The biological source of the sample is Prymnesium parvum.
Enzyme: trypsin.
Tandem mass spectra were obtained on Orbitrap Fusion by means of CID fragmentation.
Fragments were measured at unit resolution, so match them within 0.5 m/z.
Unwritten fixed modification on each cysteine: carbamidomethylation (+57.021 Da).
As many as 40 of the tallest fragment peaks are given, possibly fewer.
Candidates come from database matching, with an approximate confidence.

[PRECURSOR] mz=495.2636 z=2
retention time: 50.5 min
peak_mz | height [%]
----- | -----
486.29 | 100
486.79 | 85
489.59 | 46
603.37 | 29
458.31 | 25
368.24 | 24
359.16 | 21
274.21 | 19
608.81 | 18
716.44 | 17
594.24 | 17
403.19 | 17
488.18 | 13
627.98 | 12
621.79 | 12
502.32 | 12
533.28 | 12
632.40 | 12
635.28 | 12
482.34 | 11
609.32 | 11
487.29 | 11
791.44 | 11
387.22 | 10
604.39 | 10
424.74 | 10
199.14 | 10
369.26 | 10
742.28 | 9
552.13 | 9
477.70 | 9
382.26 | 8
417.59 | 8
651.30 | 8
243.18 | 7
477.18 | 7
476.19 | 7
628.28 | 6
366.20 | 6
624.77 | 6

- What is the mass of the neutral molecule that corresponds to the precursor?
  988.513 Da, which is the difference m/z − 1.00728 multiplied by 2.

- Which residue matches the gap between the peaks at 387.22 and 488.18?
  The peaks are 100.96 apart, matching threonine (T) with residue mass 101.05.

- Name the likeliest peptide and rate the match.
  1. DGTLTVEVR	99%

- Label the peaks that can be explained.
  {"y3": 403.19, "y4": 502.32, "y5": 603.37, "y6": 716.44, "b4": 387.22, "b5": 488.18, "y2 or b3": 274.21, "a4 or y6++": 359.16, "precursor-H2O++": 486.29, "y5 M+1": 604.39}